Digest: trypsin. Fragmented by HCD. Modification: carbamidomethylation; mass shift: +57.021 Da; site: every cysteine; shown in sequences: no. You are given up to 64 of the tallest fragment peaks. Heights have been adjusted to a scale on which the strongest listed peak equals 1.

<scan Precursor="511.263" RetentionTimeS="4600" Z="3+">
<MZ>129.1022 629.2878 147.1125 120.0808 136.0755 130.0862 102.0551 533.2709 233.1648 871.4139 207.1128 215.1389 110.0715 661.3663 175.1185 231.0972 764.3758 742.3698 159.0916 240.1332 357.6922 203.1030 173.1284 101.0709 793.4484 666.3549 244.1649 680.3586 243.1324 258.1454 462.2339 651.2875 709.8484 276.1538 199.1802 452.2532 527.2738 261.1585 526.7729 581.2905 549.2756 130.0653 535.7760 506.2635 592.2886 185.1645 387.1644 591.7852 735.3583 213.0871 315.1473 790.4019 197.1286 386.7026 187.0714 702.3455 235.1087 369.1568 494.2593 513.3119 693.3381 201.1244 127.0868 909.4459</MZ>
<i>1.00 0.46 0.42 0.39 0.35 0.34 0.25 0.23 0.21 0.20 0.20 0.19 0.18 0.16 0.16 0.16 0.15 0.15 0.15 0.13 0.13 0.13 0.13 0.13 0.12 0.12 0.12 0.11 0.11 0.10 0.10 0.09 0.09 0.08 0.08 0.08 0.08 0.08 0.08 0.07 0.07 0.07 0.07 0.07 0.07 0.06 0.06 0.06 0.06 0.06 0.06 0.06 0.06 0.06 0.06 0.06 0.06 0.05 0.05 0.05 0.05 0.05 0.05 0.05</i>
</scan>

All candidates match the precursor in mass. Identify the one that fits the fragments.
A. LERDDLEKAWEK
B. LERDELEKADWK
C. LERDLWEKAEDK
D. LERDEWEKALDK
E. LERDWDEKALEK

The answer is A, LERDDLEKAWEK. Matched b and y fragment ions: 15 for A, 4 for B, 5 for C, 4 for D and 5 for E.

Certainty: 99%
Identified fragments:
- immonium E, 102.0551
- y1-H2O, 129.1022
- y1-NH3, 130.0862
- y1, 147.1125
- immonium W, 159.0916
- a2, 215.1389
- b2, 243.1324
- y2-H2O, 258.1454
- y2, 276.1538
- b5(2+), 315.1473
- y6-H2O(2+), 386.7026
- internal RDD, 387.1644
- y7(2+), 452.2532
- y3, 462.2339
- b9-H2O(2+), 526.7729
- b9-H2O(2+) M+1, 527.2738
- y4, 533.2709
- b9(2+), 535.7760
- b5, 629.2878
- y5, 661.3663
- b11(2+), 693.3381
- y11(2+), 709.8484
- b6, 742.3698
- y6, 790.4019
- b7, 871.4139